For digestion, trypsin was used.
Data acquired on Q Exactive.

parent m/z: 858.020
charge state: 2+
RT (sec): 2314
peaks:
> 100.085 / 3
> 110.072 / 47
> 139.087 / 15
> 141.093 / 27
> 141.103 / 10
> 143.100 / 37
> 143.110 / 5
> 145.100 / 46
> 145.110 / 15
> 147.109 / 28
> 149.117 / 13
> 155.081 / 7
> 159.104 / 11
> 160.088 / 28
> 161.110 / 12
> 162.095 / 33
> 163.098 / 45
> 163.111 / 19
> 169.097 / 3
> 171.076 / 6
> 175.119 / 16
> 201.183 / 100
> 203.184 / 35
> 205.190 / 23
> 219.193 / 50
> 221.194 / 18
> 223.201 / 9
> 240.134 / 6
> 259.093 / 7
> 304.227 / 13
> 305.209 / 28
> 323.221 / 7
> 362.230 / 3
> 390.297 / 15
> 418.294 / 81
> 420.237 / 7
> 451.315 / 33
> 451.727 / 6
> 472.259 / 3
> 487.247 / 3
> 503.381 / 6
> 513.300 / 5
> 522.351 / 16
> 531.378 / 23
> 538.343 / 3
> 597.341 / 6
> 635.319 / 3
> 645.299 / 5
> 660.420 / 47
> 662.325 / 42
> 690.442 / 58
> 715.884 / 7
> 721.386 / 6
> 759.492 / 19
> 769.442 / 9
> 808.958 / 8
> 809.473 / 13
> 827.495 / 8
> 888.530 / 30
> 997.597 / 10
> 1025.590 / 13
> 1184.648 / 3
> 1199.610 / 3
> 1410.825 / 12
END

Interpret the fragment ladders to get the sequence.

The precursor has m/z 858.020 and charge 2+, which gives a neutral mass of 1714.025 Da.

The y ladder begins at 19.018 (water plus a proton) and is read from the C-terminus:
y1 451.315: +432.297 = K(+304.21)
y2 522.351: +71.036 = A
y4 690.442: +168.091 = a gap, perhaps A + P
y5 827.495: +137.053 = H
y? 1184.648: +357.153 = a stretch of undetermined residues
MH+ minus the last y ion: 530.38 = tentatively L/I + L/I, after taking off the terminal +304.21

b ladder from the N-terminus, baseline proton = 1.007:
b1 418.294: +417.287 = L/I with the terminal +304.21
b2 531.378: +113.084 = L/I
b3 660.420: +129.042 = E
b4 759.492: +99.072 = V
b5 888.530: +129.038 = E
b6 1025.590: +137.060 = H

From these steps alone: (+304.21)-LLEVEH<168.091>AK(+304.21). Leu and Ile weigh the same, so both are written L.

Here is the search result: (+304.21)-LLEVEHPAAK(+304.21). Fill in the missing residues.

Gap 168.091 -> PA (168.090)
Whole peptide: calculated 1714.024 Da, measured 1714.025.

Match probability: 99%
Ion assignments: imm. H at 110.072, internal PAA at 240.134, cleaved tag at 305.209, a_1 at 390.297, b_1 at 418.294, y_1 at 451.315, a_2 at 503.381, b_6²⁺ at 513.300, y_2 at 522.351, b_2 at 531.378, b_8²⁺ at 597.341, b_3 at 660.420, y_4 at 690.442, b_4 at 759.492, y_5 at 827.495, b_5 at 888.530, a_6 at 997.597, b_6 at 1025.590, y_8 at 1184.648